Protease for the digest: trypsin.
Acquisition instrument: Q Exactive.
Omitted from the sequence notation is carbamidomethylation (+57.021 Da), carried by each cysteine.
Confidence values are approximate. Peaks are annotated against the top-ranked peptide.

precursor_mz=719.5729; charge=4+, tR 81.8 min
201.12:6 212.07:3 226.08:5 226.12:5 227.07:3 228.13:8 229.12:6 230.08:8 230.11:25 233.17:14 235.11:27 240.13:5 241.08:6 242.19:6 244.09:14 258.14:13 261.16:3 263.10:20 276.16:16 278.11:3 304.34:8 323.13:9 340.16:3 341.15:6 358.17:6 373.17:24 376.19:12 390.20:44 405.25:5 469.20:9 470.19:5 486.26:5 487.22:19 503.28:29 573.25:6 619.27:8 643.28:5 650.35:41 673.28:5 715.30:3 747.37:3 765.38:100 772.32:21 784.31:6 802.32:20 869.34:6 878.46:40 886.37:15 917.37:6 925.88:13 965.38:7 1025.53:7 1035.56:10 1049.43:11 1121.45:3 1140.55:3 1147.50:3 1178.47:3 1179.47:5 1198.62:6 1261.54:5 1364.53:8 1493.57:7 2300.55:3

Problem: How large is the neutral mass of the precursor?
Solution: Multiplying (m/z − 1.00728) by 4 gives a neutral mass of 2874.262 Da.

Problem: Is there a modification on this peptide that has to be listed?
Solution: Modifications to report: none.

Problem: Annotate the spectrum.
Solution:
m/z 201.12: int(ID-CO)
m/z 212.07: b2-H2O
m/z 228.13: int(LN)
m/z 229.12: int(ID)
m/z 230.08: b2
m/z 233.17: int(FI-CO)
m/z 235.11: b4-H2O(2+)
m/z 244.09: int(QD)
m/z 258.14: y2-H2O
m/z 261.16: int(FI)
m/z 263.10: int(DF)
m/z 276.16: y2
m/z 278.11: int(YN)
m/z 340.16: b3-H2O
m/z 341.15: b3-NH3
m/z 358.17: b3
m/z 373.17: y3-NH3
m/z 376.19: int(DFI)
m/z 390.20: y3
m/z 469.20: b4-H2O
m/z 470.19: b4-NH3
m/z 486.26: y4-NH3
m/z 487.22: b4
m/z 503.28: y4
m/z 650.35: y5
m/z 673.28: b6
m/z 747.37: y6-H2O
m/z 765.38: y6
m/z 784.31: b7-H2O
m/z 802.32: b7
m/z 878.46: y7
m/z 917.37: b16-NH3(2+)
m/z 925.88: b16(2+)
m/z 965.38: b8
m/z 1025.53: y8
m/z 1140.55: y9

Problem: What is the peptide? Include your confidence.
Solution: DNKEGEEYNGGREEQDFIDFLNEK
Conf.: 99%

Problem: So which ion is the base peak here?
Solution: The signal at m/z 765.38 is annotated y6: the last 6 residues (DFLNEK), charge 1+.

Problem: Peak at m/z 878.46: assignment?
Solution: m/z 878.46 is labelled y7, which refers to the last 7 residues (IDFLNEK), charge 1+.

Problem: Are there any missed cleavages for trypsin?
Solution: The chain stayed uncut after K3 and R12, which makes 2.